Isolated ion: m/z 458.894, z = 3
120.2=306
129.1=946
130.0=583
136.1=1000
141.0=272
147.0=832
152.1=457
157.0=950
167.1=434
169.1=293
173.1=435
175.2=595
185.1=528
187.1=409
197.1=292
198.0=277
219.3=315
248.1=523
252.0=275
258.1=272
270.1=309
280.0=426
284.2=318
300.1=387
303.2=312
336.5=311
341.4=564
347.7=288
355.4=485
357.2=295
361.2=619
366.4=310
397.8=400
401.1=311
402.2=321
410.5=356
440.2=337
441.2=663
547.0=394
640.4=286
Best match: SPSDLHIS[Phospho]PLTK (85%); alternatively SPS[Phospho]DLHISPLTK (10%); alternatively S[Phospho]PSDLHISPLTK (5%)
The site of the modification is ambiguous.
Cleavages seen: 4 of 11
From protein: Protein Wiz (Wiz, O88286)
Protein's organism: Mus musculus
Neutral mass: 1373.660 Da
Order not shown by the fragments: S1-P2, S3-P9
Fragment ions (best match):
129.1  y_1-H2O
147.0  y_1
157.0  a_2
185.1  b_2
248.1  y_2
361.2  y_3
640.4  y_6-H3PO4

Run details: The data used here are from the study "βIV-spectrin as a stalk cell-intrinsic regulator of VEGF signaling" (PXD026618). The sample originates from Mus musculus. Sample conditions: material: endothelial cells; extract: phosphopeptide enrichment, TiO2. Spectra were acquired on Orbitrap Fusion Lumos. Expect fragment mass errors of up to 0.5 m/z.